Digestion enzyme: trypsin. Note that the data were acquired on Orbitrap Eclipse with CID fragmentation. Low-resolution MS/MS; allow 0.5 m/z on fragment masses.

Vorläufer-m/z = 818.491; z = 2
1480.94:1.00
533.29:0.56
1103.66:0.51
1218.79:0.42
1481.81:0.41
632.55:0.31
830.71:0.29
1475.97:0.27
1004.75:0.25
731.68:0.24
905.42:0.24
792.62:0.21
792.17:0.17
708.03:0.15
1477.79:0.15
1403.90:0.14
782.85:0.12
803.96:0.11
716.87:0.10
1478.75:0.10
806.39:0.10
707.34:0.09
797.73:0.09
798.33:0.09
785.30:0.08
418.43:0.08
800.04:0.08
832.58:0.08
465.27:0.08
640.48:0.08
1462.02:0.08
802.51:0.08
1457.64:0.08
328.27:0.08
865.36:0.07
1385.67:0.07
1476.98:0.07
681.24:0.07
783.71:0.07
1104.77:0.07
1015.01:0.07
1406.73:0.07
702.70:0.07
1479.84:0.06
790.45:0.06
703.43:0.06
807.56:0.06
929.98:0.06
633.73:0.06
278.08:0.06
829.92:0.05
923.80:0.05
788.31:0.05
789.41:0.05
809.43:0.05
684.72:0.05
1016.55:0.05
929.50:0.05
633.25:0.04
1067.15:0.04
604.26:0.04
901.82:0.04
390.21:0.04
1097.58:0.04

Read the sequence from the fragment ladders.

The precursor m/z of 818.491 at charge 2+ translates to a neutral mass of 1634.967 Da.

Reading the y ions from the C-terminus, with water plus a proton (19.018) as the start:
y(n) 707.34: +688.32 = a gap that this step does not resolve
y(n) 806.39: +99.05 = V
y(n) 905.42: +99.03 = V
y(n) 1004.75: +99.33 = V
y(n) 1103.66: +98.91 = V
y(n) 1218.79: +115.13 = D
From the last y ion to the intact peptide (MH+): 417.18 = L/I with the terminal +304.21

b ladder, read from the N-terminal end, beginning with a proton (1.007):
b1 418.43: +417.42 = L/I with the terminal +304.21
b2 533.29: +114.86 = D
b3 632.55: +99.26 = V
b4 731.68: +99.13 = V
b5 830.71: +99.03 = V
b6 929.50: +98.79 = V
b7 1016.55: +87.05 = S
b(n) 1462.02: +445.47 = a gap that this step does not resolve
Remaining mass between the last b ion and MH+ - H2O: 155.94 = R

Reading, N- to C-terminus: [+304.2071]-LDVVVVS[445.47]R (unresolved stretches are given as masses). Any L could be I.

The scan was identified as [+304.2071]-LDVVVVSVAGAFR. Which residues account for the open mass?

Gap 445.47 -> VAGAF (445.233)
Calculated mass 1634.968 Da; observed 1634.967 Da.

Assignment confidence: confident
Annotation:
- a1+, 390.21
- b1+, 418.43
- b2+, 533.29
- a3+, 604.26
- b3+, 632.55
- a4+, 703.43
- y7+, 707.34
- b4+, 731.68
- a5+, 802.51
- y8+, 806.39
- y8+ M+1, 807.56
- b5+, 830.71
- y9+, 905.42
- b6+, 929.50
- y10+, 1004.75
- b7+, 1016.55
- y11+, 1103.66
- y11+ M+1, 1104.77
- y12+, 1218.79
- b12+, 1462.02